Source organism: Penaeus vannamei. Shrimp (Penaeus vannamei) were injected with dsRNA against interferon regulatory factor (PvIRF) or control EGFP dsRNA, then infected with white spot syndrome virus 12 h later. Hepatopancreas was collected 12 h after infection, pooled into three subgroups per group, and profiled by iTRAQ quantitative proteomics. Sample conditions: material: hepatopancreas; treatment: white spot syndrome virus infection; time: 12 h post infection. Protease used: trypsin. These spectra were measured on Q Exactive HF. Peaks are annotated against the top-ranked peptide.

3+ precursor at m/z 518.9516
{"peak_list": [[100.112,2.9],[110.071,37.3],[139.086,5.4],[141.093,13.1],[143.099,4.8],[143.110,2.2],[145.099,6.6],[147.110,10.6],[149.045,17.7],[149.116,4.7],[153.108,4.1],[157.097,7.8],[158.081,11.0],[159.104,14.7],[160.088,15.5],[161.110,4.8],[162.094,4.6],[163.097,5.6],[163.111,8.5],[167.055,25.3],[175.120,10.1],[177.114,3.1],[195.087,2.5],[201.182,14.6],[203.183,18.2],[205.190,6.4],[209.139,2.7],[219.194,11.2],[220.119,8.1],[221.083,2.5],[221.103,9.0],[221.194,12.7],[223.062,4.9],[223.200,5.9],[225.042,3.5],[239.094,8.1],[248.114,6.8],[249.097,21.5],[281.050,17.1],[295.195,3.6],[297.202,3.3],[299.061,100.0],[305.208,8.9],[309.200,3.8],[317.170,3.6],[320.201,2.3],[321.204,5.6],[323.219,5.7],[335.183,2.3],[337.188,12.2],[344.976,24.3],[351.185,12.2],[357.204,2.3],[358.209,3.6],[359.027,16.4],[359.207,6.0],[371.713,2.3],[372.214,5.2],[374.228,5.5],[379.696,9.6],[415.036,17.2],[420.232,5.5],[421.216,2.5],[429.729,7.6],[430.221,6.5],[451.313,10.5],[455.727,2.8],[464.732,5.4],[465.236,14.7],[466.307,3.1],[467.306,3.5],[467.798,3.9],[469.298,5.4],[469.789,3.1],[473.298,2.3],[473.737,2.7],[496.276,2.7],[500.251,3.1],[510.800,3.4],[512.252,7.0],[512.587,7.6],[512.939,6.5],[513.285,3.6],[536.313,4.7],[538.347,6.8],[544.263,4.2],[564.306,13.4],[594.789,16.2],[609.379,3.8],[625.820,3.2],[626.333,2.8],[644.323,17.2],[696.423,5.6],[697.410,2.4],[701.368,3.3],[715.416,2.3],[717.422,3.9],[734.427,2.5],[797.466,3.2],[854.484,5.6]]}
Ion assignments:
mz,ion
110.071,imm. H
351.185,b3(2+)
379.696,b4(2+)
421.216,b5-H2O(2+)
430.221,b5(2+)
451.313,y1
464.732,b6-H2O(2+)
465.236,b1
473.737,b6(2+)
496.276,y7(2+)
500.251,b7-H2O(2+)
512.939,precursor-H2O(3+)
513.285,precursor-NH3(3+)
536.313,a2
538.347,y2
564.306,b2
609.379,y3
696.423,y4
701.368,b3
797.466,y5
854.484,y6
Interpretation: [iTRAQ8plex]-C[Carbamidomethyl]VHGTSASK[iTRAQ8plex]
Est. probability: 99%
Modifications: an iTRAQ 8-plex tag on the N-terminus, carbamidomethylation on C1 and an iTRAQ 8-plex tag on K9 | Theoretical neutral mass: 1553.8445 Da | Error: -7.4 ppm | Explained intensity: 19% | Source protein: Trypsin 3 (C7M84_020195, A0A3R7PD60) | Location: 78-86 | Observed mass: 1553.833 Da | Residues the ladder does not order: none